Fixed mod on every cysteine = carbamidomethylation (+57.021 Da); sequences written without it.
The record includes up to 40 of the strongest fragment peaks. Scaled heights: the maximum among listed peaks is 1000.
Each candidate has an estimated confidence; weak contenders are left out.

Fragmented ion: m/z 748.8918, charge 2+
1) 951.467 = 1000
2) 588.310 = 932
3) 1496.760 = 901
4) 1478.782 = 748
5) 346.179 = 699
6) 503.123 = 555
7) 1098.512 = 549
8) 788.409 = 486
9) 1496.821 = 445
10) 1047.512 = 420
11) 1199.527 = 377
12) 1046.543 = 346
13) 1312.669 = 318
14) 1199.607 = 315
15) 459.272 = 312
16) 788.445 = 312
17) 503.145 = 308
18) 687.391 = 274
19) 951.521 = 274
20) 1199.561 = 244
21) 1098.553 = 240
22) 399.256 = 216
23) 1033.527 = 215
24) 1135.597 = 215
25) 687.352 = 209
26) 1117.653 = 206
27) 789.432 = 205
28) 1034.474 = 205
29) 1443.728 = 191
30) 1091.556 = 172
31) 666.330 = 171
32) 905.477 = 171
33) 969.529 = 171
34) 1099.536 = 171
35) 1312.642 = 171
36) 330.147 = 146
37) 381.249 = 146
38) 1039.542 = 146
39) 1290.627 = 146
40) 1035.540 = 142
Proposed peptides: {"LALTM[+15.9949]YTVELGNR": "very high, 99%"}
Modifications: oxidation on M5 | Mass error: -0.9 ppm | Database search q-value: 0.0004 | Protein's organism: Fasciola hepatica | Observed mass: 1495.769 Da
Identified fragments: 346.179 [y3]; 459.272 [y4]; 588.310 [y5]; 687.391 [y6]; 1098.512 [y9]; 1199.561 [y10]; 1312.669 [y11]; 399.256 [b4]; 381.249 [b4-H2O]

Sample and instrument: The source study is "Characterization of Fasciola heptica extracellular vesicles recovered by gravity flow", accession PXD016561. Derived from Fasciola hepatica. The study characterises the protein cargo of extracellular vesicles released in vitro by adult Fasciola hepatica and isolated by a gravity flow dialysis method, comparing it with vesicles from differential centrifugation, and tests their immunomodulatory effects on murine dendritic cells. The deposited data are a shotgun proteomics identification of the gravity-flow vesicles. Extracellular vesicles from 5 h adult worm excretory-secretory culture, concentrated by gravity flow dialysis (1000 kDa) and 0.2 µm filtered; in-solution trypsin digestion, C18 stage tip, nanoLC-ESI-MS/MS on Orbitrap Fusion, Mascot/Scaffold search. Protease: trypsin.